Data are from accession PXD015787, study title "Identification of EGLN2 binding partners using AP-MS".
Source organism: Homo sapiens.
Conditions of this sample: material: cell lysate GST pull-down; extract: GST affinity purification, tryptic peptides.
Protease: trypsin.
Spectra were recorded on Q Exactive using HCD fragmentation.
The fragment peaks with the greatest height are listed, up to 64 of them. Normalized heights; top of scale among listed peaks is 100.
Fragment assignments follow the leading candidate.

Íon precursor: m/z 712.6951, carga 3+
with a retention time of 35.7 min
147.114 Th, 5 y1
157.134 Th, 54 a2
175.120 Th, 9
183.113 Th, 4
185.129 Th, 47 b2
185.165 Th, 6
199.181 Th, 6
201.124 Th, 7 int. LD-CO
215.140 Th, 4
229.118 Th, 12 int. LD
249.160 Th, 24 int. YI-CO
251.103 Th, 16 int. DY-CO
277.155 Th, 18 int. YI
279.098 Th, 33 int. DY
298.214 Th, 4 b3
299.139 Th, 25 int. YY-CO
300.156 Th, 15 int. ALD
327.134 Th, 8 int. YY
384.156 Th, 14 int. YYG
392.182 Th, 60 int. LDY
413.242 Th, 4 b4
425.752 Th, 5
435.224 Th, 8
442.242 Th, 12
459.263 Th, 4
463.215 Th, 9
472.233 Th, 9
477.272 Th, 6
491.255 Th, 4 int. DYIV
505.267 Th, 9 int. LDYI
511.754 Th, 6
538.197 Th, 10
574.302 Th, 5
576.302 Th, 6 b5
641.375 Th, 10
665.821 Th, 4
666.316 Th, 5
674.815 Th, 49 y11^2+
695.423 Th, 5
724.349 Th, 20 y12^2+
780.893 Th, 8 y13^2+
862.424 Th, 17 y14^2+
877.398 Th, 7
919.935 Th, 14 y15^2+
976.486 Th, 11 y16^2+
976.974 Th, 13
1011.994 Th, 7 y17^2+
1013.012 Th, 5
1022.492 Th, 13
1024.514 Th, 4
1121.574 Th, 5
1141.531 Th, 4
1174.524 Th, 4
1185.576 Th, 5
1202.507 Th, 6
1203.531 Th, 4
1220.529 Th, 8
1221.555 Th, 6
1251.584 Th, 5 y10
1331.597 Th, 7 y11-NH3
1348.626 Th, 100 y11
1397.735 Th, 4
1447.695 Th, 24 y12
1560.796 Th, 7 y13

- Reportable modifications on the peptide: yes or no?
  Yes - oxidation on M10.

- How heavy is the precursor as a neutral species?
  The calculation (m/z − 1.00728) × 3 returns 2135.063 Da.

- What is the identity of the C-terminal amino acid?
  K = lysine.

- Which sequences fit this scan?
  LALDYIVPCM[+15.9949]RYYGICVK
Estimated probability: 99%